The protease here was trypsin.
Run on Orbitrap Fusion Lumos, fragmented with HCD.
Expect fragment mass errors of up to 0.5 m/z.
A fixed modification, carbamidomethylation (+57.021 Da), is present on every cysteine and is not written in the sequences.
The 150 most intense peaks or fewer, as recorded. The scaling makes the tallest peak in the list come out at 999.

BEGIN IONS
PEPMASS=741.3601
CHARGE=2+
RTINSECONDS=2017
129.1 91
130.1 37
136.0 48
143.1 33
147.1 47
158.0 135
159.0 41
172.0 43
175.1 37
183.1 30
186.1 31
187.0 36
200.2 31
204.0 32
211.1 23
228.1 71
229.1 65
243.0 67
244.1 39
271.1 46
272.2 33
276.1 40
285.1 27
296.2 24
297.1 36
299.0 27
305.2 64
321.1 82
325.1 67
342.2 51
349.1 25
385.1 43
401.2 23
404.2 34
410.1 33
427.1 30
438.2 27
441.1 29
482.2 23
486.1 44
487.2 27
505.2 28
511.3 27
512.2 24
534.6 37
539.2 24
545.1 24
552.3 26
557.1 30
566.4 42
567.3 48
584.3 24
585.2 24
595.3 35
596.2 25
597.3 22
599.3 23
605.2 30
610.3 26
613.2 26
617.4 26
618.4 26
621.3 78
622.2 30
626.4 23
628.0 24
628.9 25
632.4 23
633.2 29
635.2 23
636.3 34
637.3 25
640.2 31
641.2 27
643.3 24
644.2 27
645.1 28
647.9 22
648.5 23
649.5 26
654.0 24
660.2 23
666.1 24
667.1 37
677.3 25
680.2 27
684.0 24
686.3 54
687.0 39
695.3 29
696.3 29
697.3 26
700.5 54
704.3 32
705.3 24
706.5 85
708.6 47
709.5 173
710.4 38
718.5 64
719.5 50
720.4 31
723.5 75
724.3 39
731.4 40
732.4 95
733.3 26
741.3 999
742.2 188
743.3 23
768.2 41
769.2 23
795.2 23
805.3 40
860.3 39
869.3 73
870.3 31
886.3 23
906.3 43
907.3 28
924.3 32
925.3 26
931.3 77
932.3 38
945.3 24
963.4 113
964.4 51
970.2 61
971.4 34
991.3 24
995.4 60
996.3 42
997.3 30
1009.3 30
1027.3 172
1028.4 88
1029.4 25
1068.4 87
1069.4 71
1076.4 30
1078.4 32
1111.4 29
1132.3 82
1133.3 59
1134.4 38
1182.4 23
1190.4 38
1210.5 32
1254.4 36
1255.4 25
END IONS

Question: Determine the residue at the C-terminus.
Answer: Lysine (K)

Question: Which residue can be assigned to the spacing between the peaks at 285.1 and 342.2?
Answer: That is a gap of 57.1, so it matches glycine (G) (residue mass 57.0).

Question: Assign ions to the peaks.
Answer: 147.1: y_1 | 305.2: y_3 | 404.2: y_4 | 621.3: y_6 | 768.2: y_7 | 869.3: y_8 | 970.2: y_9 | 1027.3: y_10 | 1254.4: y_13 | 228.1: b_2 | 285.1: b_3 | 342.2: b_4 | 613.2: b_7 | 1078.4: b_11 | 129.1: y_1-H2O | 211.1: b_2-NH3 | 325.1: b_4-NH3 | 438.2: b_5-NH3 | 595.3: b_7-H2O | 200.2: a_2 | 427.1: a_5 | 732.4: p-H2O^2+ | 622.2: y_6 M+1 | 769.2: y_7 M+1 | 870.3: y_8 M+1 | 971.4: y_9 M+1 | 1028.4: y_10 M+1 | 1255.4: y_13 M+1

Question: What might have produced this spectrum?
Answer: LNGGLGTTM[Oxidation]GCVGTK
Confidence: near certain

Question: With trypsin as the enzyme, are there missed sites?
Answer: Zero.

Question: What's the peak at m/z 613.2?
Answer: You are looking at b_7 at m/z 613.2, which corresponds to the first 7 residues (LNGGLGT), charge 1+.